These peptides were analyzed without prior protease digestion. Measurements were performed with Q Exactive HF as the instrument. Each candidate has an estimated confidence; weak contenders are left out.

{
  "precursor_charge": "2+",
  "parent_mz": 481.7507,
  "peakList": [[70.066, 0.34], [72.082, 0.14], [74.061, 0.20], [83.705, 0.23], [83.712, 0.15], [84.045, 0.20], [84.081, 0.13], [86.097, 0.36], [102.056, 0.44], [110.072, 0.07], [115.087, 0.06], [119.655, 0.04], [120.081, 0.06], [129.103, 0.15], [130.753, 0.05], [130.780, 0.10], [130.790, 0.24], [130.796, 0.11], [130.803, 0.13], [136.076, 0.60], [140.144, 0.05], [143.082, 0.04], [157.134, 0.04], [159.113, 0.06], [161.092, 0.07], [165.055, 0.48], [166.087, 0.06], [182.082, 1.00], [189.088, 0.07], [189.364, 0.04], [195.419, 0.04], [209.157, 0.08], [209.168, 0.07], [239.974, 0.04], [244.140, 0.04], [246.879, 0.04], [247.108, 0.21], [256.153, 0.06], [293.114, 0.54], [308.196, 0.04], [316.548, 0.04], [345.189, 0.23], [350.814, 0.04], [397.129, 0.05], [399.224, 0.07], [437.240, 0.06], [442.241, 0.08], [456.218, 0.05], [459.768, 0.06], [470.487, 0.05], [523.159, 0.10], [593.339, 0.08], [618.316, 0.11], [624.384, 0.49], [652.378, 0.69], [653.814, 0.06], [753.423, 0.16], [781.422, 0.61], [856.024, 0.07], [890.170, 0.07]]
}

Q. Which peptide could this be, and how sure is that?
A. TSRPPLEY
Posterior probability: 99%

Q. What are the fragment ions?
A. y1 at 182.082; y5 at 618.316; b2 at 189.088; b3 at 345.189; b4 at 442.241; b6 at 652.378; b7 at 781.422; y2-H2O at 293.114; a1 at 74.061; a2 at 161.092; a6 at 624.384; a7 at 753.423; internal SR at 244.140; internal PPL at 308.196; internal PPLE at 437.240; imm(P) at 70.066; imm(E-H2O) at 84.045; imm(L/I) at 86.097; imm(E) at 102.056; imm(Y) at 136.076

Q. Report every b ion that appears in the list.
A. b2, b3, b4, b6 and b7.

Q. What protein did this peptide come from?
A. Sulfotransferase 1A1 (SULT1A1, P50225), residues 7 to 14 (not unique: other genes encoding it, 1).